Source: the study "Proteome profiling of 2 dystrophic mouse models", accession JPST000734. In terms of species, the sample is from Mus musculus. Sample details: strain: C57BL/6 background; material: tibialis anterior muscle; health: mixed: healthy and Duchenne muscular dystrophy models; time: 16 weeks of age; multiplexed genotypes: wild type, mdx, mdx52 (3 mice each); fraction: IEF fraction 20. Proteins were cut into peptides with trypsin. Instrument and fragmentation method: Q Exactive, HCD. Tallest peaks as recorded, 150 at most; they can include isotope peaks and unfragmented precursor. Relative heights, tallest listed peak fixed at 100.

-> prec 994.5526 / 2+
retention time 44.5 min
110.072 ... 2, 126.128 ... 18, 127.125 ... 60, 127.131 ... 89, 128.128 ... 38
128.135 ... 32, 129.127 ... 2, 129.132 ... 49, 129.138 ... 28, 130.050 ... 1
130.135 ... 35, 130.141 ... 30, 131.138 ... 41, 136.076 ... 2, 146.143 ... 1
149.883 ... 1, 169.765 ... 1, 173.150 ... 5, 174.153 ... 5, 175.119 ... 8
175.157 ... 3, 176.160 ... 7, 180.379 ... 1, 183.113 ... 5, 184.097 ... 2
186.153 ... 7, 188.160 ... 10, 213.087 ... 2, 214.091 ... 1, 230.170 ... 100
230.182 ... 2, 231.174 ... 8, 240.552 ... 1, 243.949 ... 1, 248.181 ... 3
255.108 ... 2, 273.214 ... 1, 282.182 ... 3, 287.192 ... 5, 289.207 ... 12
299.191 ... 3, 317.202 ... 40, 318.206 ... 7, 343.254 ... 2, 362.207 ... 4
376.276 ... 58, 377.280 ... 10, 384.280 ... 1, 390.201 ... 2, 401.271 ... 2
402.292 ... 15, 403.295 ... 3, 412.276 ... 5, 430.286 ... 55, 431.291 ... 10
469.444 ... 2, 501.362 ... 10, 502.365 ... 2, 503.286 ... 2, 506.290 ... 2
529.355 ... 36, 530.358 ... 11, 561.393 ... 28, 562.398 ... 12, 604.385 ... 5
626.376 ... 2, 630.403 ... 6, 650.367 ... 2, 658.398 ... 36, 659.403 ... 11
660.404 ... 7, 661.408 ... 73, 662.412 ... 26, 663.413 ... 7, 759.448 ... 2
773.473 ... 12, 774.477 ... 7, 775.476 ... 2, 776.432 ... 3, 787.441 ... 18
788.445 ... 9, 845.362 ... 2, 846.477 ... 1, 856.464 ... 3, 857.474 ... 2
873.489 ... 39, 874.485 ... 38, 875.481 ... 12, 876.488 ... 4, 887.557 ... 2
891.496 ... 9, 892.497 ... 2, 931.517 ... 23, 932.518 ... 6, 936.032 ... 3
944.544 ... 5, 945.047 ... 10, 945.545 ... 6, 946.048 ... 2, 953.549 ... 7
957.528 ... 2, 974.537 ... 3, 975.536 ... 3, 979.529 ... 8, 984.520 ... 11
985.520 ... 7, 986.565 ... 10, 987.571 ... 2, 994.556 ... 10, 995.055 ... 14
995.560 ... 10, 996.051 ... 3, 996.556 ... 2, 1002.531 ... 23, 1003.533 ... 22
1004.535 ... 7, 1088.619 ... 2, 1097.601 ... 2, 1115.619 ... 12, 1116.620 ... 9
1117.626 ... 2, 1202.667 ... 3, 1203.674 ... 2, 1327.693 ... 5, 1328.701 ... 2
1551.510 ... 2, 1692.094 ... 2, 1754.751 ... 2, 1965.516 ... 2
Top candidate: [+229.1629]-SLVEESQLPDGK[+100.0160]K[+229.1629] 90%
Theoretical neutral mass: 1987.0879 Da
Backbone bonds with an ion: 11 of 12
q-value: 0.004
Protein match: Titin (Ttn, A2ASS6)
Position in protein: 1805-1817
Protein's organism: Mus musculus
Explained peaks:
376.276,y1
604.385,y2
661.408,y3
776.432,y4
873.489,y5
986.565,y6
317.202,b1
430.286,b2
529.355,b3
658.398,b4
787.441,b5
1002.531,b7
1115.619,b8
1327.693,b10
412.276,b2-H2O
856.464,b6-H2O
984.520,b7-H2O
1097.601,b8-H2O
289.207,a1
402.292,a2
501.362,a3
630.403,a4
759.448,a5
974.537,a7
994.556,precursor 2+
213.087,int. PD
230.170,cleaved tag
126.128,tag reporter
127.125,tag reporter
127.131,tag reporter
128.128,tag reporter
128.135,tag reporter
129.127,tag reporter
129.132,tag reporter
129.138,tag reporter
130.135,tag reporter
130.141,tag reporter
131.138,tag reporter
231.174,cleaved tag M+1
318.206,b1 M+1
377.280,y1 M+1
403.295,a2 M+1
431.291,b2 M+1
502.365,a3 M+1
530.358,b3 M+1
659.403,b4 M+1
660.404,b4 M+2
662.412,y3 M+1
663.413,y3 M+2
788.445,b5 M+1
857.474,b6-H2O M+1
874.485,y5 M+1
875.481,y5 M+2
876.488,y5 M+3
975.536,a7 M+1
985.520,b7-H2O M+1
987.571,y6 M+1
995.055,precursor 2+ M+1
995.560,precursor 2+ M+2
1003.533,b7 M+1
1004.535,b7 M+2
1116.620,b8 M+1
1117.626,b8 M+2
1328.701,b10 M+1